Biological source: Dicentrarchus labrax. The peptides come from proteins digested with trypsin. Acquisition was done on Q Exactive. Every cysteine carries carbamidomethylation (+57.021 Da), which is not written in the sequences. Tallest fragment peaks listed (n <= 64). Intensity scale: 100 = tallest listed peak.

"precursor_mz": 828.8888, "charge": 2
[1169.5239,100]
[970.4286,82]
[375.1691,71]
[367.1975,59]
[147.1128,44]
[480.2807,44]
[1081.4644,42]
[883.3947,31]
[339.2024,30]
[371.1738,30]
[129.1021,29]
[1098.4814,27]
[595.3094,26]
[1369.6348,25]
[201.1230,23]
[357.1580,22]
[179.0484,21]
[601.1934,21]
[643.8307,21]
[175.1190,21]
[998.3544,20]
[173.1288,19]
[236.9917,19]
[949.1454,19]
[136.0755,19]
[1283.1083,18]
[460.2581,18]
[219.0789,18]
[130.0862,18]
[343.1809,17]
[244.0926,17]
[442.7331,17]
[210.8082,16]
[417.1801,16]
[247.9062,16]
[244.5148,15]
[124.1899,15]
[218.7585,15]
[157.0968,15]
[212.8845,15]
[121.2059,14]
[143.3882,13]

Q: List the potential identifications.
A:
  VGMSLAQSCQDIGYK (confident)

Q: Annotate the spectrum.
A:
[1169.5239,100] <y10>
[970.4286,82] <y8>
[375.1691,71] <b4>
[367.1975,59] <y3>
[147.1128,44] <y1>
[480.2807,44] <y4>
[1081.4644,42] <y9-NH3>
[883.3947,31] <y7>
[339.2024,30] <?>
[371.1738,30] <?>
[129.1021,29] <a2>
[1098.4814,27] <y9>
[595.3094,26] <y5>
[1369.6348,25] <y12>
[201.1230,23] <int(SL)>
[357.1580,22] <b4-H2O>
[179.0484,21] <?>
[601.1934,21] <?>
[643.8307,21] <?>
[175.1190,21] <?>
[998.3544,20] <?>
[173.1288,19] <int(SL-CO)>
[236.9917,19] <?>
[949.1454,19] <?>
[136.0755,19] <Imm-Y>
[1283.1083,18] <?>
[460.2581,18] <?>
[219.0789,18] <int(MS)>
[130.0862,18] <y1-NH3>
[343.1809,17] <?>
[244.0926,17] <int(QD)>
[442.7331,17] <?>
[210.8082,16] <?>
[417.1801,16] <?>
[247.9062,16] <?>
[244.5148,15] <?>
[124.1899,15] <?>
[218.7585,15] <?>
[157.0968,15] <b2>
[212.8845,15] <?>
[121.2059,14] <?>
[143.3882,13] <?>

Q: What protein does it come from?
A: Coiled-coil domain-containing protein 22 (A0A8C4HKE9), residues 98 to 112 (other genes whose proteins hold it: 3).

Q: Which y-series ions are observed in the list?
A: y1, y3, y4, y5, y7, y8, y9, y10 and y12.

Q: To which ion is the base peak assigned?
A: That peak, m/z 1169.5239, is y10: the last 10 residues (AQSCQDIGYK), charge 1+.